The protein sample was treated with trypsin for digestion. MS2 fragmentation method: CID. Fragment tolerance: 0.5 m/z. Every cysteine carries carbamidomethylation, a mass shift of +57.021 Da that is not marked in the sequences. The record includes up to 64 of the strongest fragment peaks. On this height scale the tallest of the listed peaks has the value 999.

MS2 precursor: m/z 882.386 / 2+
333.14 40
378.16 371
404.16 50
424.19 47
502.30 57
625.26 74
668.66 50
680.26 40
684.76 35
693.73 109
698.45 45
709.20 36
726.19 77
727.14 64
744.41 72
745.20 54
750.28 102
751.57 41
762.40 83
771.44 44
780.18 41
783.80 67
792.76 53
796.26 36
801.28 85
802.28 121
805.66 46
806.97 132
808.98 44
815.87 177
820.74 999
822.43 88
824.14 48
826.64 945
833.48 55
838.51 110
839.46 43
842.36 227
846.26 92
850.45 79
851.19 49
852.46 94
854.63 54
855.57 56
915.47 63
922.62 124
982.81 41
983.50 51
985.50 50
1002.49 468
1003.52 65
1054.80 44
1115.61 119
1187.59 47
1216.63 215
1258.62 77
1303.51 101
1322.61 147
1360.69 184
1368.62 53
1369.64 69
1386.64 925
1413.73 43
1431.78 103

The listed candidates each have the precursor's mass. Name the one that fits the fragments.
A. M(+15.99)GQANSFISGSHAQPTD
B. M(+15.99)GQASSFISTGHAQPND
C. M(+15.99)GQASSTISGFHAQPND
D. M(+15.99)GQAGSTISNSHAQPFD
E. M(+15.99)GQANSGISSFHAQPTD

D - M(+15.99)GQAGSTISNSHAQPFD. b and y ions that find a matching peak: 8 for A, 9 for B, 8 for C, 19 for D and 8 for E.

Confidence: very high, 99%
What each peak is: 378.16 y3+; 801.28 y7+; 915.47 y8+; 1002.49 y9+; 1115.61 y10+; 1216.63 y11+; 1303.51 y12+; 1360.69 y13+; 1431.78 y14+; 808.98 y16++; 333.14 b3+; 404.16 b4+; 762.40 b8+; 1187.59 b12+; 1258.62 b13+; 1386.64 b14+; 815.87 b16++; 985.50 y9-NH3+; 1413.73 y14-H2O+; 744.41 b8-H2O+; 1368.62 b14-H2O+; 1369.64 b14-NH3+; 1003.52 y9+ isotope